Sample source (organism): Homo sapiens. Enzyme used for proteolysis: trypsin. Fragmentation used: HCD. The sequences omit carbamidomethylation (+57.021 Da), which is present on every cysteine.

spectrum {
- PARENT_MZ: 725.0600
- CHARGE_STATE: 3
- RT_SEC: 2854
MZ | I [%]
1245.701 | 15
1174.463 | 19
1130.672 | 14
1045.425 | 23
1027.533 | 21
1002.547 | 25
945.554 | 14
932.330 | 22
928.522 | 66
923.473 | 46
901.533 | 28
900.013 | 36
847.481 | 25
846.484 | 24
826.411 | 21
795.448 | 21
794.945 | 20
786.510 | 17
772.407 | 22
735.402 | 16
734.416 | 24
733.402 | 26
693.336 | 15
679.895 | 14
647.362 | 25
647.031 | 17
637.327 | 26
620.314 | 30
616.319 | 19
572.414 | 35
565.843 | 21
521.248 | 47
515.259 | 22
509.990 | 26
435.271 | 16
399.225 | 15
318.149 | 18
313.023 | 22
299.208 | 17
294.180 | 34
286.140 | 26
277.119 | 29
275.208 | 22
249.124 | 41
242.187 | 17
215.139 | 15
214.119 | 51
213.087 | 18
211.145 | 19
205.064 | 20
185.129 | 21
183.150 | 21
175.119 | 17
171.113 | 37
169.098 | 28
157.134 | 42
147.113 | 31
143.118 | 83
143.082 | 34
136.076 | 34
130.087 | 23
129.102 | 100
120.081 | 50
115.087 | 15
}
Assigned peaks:
- y1 +K, 147.113
- y2 +K, 275.208
- y5 +ALL, 572.414
- y7 +VD, 786.510
- y8 +D, 901.533
- y10 +TK, 1130.672
- y10^2, 565.843
- y11 +D, 1245.701
- y12^2 +L, 679.895
- y14^2 +TE, 794.945
- y16^2 +PL, 900.013
- y17^2 +G, 928.522
- b2 +GL, 171.113
- b3 +M(ox), 318.149
- y1-H2O, 129.102
- y1-NH3, 130.087
- a2, 143.118
- int. VDA, 286.140
- int. VDAL, 399.225
- y14^2 M+1, 795.448
Leading candidate: GLM(ox)GPLTELDTKDVDALLKK
ID confidence: 90%
Other candidates: none
Modifications: oxidation on M3; Molecular formula: C95H165N23O32S; Theoretical neutral mass: 2172.1712 Da; Error: -6.0 ppm; Intensity explained: 36%; Cleavages seen: 12 of 19; Protein's organism: Homo sapiens; Precursor neutral mass: 2172.158 Da